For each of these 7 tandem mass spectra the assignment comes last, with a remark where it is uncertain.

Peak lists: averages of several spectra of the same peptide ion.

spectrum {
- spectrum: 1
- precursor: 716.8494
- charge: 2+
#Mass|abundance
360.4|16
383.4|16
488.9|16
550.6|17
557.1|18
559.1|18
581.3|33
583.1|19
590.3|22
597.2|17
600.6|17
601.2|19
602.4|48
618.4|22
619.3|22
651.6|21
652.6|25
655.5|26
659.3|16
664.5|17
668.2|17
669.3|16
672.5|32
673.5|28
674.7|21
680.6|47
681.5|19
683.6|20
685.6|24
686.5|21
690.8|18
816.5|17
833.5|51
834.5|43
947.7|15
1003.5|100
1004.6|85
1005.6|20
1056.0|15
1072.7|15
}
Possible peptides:
  LDSIGLEN[Deamidated]TEANR | 0.95
Cleavages seen: 4 of 12 | Protein match: Fructose-bisphosphate aldolase 2, chloroplastic (FBA2, Q944G9)
Ion assignments:
360.4	y3
581.3	b6-H2O
590.3	y5
816.5	y7-H2O
947.7	y8
1004.6	y9
1005.6	y9 isotope

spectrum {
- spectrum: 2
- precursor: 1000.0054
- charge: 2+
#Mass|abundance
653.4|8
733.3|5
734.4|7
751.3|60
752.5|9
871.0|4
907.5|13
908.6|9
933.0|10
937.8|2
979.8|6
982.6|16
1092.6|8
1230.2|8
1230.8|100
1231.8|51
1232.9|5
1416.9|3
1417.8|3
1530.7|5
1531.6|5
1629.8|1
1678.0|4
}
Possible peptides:
  [Dimethyl]-SS[Phospho]SVNSVPLILDIEDFK[Dimethyl] | 0.30
  [Dimethyl]-S[Phospho]SSVNSVPLILDIEDFK[Dimethyl] | 0.30
  [Dimethyl]-SSS[Phospho]VNSVPLILDIEDFK[Dimethyl] | 0.25
Same sequence; the site is what is uncertain.
Ion assignments, taking the likeliest candidate:
653.4	b6-NH3
751.3	b7-H2O
752.5	b7-H2O isotope
907.5	y7
908.6	y7 isotope
1092.6	b10
1230.8	y10
1231.8	y10 isotope
1416.9	y12
1530.7	y13
1531.6	y13 isotope
1678.0	b15

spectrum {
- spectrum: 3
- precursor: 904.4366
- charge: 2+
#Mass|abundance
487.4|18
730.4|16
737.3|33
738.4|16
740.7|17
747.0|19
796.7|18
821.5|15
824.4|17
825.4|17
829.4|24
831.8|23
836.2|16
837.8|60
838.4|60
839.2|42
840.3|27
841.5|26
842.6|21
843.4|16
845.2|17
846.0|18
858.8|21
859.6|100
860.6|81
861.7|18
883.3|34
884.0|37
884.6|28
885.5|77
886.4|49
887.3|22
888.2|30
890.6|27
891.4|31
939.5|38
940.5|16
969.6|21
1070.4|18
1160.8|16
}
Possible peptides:
  [Dimethyl]-VAPTQ[Deamidated]VLMTPSS[Phospho]PQSR | 0.80
  [Dimethyl]-VAPTQ[Deamidated]VLMTPS[Phospho]SPQSR | 0.05
  another sequence or form | 0.15
Same sequence; the site is what is uncertain.
Protein match: AT-hook motif nuclear-localized protein 10 (AHL10, O22812)
Ion assignments, taking the likeliest candidate:
487.4	y4
821.5	y7-NH3
838.4	y7
939.5	y8
940.5	y8 isotope
1070.4	y9

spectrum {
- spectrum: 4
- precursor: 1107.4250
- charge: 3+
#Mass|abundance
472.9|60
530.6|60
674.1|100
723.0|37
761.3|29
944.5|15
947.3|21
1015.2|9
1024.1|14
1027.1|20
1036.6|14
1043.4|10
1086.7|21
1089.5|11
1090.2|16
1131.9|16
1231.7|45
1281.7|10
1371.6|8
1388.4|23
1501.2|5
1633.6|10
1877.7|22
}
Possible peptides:
  [Dimethyl]-TGEDTNDAENVVDEDEDGDDDGS[Phospho]DEENK[Dimethyl]K[Dimethyl] | 0.90
Cleavages seen: 3 of 28 | Protein match: Zinc finger CCCH domain-containing protein 38 (At3g18640, Q9LIH5)
Ion assignments:
472.9	y8-H3PO4++
530.6	y9-H3PO4++
674.1	y12-H3PO4++
723.0	y12++
761.3	b7
944.5	y8-H3PO4
1231.7	y22-H3PO4++
1371.6	b13-NH3
1388.4	b13

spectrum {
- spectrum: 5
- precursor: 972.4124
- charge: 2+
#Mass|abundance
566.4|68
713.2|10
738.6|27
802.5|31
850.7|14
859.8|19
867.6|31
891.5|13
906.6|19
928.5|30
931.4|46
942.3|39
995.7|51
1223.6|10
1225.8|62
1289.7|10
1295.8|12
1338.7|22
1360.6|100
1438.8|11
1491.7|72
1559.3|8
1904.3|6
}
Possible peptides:
  [Acetyl]-M[Oxidation]DGDELTEQETALYDR | 0.90
Cleavages seen: 7 of 15
Ion assignments:
566.4	y4
738.6	y6
802.5	b7-H2O
850.7	y7-NH3
867.6	y7
931.4	b8-H2O
995.7	y8
1225.8	y10
1289.7	b11-H2O
1338.7	y11
1360.6	b12-H2O
1491.7	b13

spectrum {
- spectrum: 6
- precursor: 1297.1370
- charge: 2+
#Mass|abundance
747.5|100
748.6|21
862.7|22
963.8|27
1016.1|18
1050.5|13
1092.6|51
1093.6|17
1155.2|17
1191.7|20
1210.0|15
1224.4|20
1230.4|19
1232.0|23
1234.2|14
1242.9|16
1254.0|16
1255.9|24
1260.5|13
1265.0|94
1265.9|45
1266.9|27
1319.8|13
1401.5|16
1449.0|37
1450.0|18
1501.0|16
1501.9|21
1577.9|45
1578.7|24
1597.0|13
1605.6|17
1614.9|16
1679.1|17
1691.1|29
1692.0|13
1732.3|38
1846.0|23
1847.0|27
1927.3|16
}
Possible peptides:
  VN[Deamidated]YVSPELLEEQVETDPTVQFR | 0.85
  VNYVSPELLEEQ[Deamidated]VETDPTVQFR | 0.05
Same sequence; the site is what is uncertain.
Cleavages seen: 9 of 21 | Protein match: Pyridoxine/pyridoxamine 5'-phosphate oxidase 1, chloroplastic (PPOX1, Q9LTX3)
Ion assignments, taking the likeliest candidate:
747.5	y6
748.6	y6 isotope
862.7	y7
963.8	y8
1092.6	y9
1093.6	y9 isotope
1191.7	y10
1319.8	y11
1449.0	y12
1450.0	y12 isotope
1501.9	b13
1577.9	y13
1578.7	y13 isotope
1691.1	y14
1692.0	y14 isotope

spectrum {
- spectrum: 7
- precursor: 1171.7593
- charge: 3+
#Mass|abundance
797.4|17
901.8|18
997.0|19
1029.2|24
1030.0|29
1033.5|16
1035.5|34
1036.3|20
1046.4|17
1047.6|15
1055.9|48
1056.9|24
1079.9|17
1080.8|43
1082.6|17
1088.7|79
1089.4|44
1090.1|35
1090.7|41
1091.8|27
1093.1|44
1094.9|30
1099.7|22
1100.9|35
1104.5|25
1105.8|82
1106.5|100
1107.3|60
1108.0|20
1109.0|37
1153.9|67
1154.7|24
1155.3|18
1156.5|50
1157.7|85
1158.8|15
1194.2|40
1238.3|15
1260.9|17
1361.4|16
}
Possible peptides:
  [Dimethyl]-DAPAES[Phospho]DAEDEPEDDEGGDDSDSES[Phospho]K[Dimethyl]AEETK[Dimethyl] | 0.15
  [Dimethyl]-DAPAES[Phospho]DAEDEPEDDEGGDDSDS[Phospho]ESK[Dimethyl]AEETK[Dimethyl] | 0.15
  [Dimethyl]-DAPAES[Phospho]DAEDEPEDDEGGDDS[Phospho]DSESK[Dimethyl]AEETK[Dimethyl] | 0.15
  [Dimethyl]-DAPAES[Phospho]DAEDEPEDDEGGDDSDSESK[Dimethyl]AEET[Phospho]K[Dimethyl] | 0.10
  another sequence or form | 0.45
Same sequence; the site is what is uncertain.
Ion assignments, taking the likeliest candidate:
1046.4	y9-H3PO4
1090.1	y19++
1238.3	b11
1260.9	y22++

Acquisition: Sample species: Arabidopsis thaliana. Acquired with CID fragmentation. Low-resolution MS/MS; allow 0.5 m/z on fragment masses.